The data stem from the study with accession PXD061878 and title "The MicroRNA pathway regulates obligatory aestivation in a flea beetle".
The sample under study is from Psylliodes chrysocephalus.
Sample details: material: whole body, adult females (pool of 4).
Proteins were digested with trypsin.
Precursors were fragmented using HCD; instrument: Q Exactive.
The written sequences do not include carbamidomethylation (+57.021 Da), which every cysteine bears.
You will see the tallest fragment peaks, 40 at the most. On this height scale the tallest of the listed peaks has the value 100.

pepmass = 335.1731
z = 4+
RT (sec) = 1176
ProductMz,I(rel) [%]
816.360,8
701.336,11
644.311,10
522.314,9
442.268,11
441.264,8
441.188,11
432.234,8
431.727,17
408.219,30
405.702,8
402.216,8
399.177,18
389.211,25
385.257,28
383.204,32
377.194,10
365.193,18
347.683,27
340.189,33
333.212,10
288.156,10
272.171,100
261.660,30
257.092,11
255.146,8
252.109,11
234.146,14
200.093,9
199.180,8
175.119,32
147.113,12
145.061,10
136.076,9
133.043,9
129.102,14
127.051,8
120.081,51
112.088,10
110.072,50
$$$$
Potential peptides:
* DGFRPAGDHIPR (confidence 99%)
Chemical formula: C58H88N20O17 | Precursor error: -0.3 ppm | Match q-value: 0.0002 | Measured neutral mass: 1336.663 Da
Ions assigned: 272.171: y(2)+; 120.081: immonium F; 110.072: immonium H; 340.189: y(9)+++; 175.119: y(1)+; 383.204: y(7)++; 408.219: y(11)+++; 261.660: y(4)++; 385.257: y(3)+; 347.683: y(6)++; 389.211: y(10)+++; 431.727: y(8)++; 701.336: b(7)+; 288.156: y(8)+++; 112.088: immonium R-NH3; 644.311: b(6)+; 145.061: a(2)+; 522.314: y(4)+; 816.360: b(8)+; 255.146: y(2)-NH3+